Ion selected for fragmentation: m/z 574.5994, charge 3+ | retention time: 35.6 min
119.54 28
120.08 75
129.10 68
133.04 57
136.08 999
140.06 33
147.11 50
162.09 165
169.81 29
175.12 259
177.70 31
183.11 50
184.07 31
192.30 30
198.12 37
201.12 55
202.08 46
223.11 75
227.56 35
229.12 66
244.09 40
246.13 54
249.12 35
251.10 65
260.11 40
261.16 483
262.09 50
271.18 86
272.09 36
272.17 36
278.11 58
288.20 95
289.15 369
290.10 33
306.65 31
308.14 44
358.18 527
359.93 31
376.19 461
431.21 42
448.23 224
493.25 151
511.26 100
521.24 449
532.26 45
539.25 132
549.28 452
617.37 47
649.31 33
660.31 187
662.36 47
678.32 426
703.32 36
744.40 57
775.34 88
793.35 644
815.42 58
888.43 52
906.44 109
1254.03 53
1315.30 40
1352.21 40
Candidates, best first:
1. (+26.02)-VYSYYNLDETC(+57.02)IR | 90%
Explained intensity: 80%; Bonds covered: 10 of 12; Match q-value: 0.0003; Protein's organism: Bos taurus
Explained peaks: 175.12 is y1 | 288.20 is y2 | 448.23 is y3 | 549.28 is y4 | 678.32 is y5 | 793.35 is y6 | 906.44 is y7 | 289.15 is b2 | 376.19 is b3 | 539.25 is b4 | 271.18 is y2-NH3 | 431.21 is y3-NH3 | 532.26 is y4-NH3 | 660.31 is y5-H2O | 775.34 is y6-H2O | 888.43 is y7-H2O | 358.18 is b3-H2O | 521.24 is b4-H2O | 261.16 is a2 | 511.26 is a4 | 201.12 is int LD-CO | 223.11 is int YS-CO | 229.12 is int LD | 251.10 is int YS | 262.09 is int TC(+57.02) | 278.11 is int YN | 133.04 is immonium C(cam) | 136.08 is immonium Y

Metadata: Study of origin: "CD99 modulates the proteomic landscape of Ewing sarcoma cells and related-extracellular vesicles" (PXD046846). The sample was obtained from Homo sapiens. Experimental condition: strain: TC-71; material: extracellular vesicles from cell culture medium; health: Ewing sarcoma; medium: IMDM with 10% vesicle-depleted fetal bovine serum; time: 24 h conditioning; extract: RIPA lysate, tryptic digest. Peptides were produced with trypsin as the protease. Note that the instrument was Q Exactive.